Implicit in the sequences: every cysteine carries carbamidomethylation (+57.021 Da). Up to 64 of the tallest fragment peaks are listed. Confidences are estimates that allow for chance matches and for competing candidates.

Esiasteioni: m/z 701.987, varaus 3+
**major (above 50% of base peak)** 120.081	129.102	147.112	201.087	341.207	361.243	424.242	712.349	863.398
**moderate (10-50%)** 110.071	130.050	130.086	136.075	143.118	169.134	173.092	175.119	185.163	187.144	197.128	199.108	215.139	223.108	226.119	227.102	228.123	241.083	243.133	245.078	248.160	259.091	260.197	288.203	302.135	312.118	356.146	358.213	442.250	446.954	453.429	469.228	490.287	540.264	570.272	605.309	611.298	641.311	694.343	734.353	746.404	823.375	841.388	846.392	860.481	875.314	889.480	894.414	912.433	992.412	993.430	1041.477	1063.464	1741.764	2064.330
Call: TPEELAAEAEAEEEDEITK (0.98)
Elemental formula: C87H138N20O40
Bond coverage: 14 of 18
Observed mass: 2102.939 Da
Residues whose order the peaks leave open: T1-P2, E3-L5, A11-E12
Peak assignments:
- 129.102: y1-H2O
- 130.086: y1-NH3
- 147.112: y1
- 199.108: b2
- 248.160: y2
- 356.146: PEE internal
- 361.243: y3
- 469.228: PEEL internal
- 490.287: y4
- 540.264: PEELA internal
- 570.272: b5
- 605.309: y5
- 611.298: PEELAA internal
- 641.311: b6
- 694.343: b7-H2O
- 712.349: b7
- 734.353: y6
- 823.375: b8-H2O
- 841.388: b8
- 863.398: y7
- 894.414: b9-H2O
- 912.433: b9
- 993.430: y18-NH3²⁺
- 1041.477: b10
- 1063.464: y9

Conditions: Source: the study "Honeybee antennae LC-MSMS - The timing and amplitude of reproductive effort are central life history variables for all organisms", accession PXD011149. Sampled organism(s): Apis mellifera. The proteins were cleaved with trypsin. Mass spectrometer used: Q Exactive.